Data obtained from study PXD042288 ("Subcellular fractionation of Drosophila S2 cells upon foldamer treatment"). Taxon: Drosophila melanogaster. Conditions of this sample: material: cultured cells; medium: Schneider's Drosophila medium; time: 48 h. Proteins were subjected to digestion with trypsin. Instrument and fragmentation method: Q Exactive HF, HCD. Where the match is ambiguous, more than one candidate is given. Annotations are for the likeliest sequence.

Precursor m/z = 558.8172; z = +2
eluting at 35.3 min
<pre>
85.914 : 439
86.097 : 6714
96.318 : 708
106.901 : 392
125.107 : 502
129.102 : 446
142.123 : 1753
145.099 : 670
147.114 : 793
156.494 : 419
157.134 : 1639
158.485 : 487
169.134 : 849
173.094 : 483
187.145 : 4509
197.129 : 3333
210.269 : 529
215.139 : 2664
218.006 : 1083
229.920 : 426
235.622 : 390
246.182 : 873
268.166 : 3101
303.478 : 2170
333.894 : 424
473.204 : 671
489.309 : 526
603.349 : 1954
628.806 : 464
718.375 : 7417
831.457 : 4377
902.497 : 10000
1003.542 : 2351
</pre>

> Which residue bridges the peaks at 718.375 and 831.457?
The gap is 113.082, which matches leucine or isoleucine (L/I), residue mass 113.084.

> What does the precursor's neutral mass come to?
Using (m/z − 1.00728) × 2, the mass is 1115.620 Da.

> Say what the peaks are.
ion	m/z
y9+	902.497
y7+	718.375
immonium L/I	86.097
a2+	187.145
y8+	831.457
b2-H2O+	197.129
b3-H2O+	268.166
b2+	215.139
y10+	1003.542
y6+	603.349
y2+	246.182
y1+	147.114
int(TA-CO)	145.099
y5+	489.309
int(TA)	173.094
y1-H2O+	129.102

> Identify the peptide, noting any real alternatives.
LTAIDNSGVVK
P(correct): 99%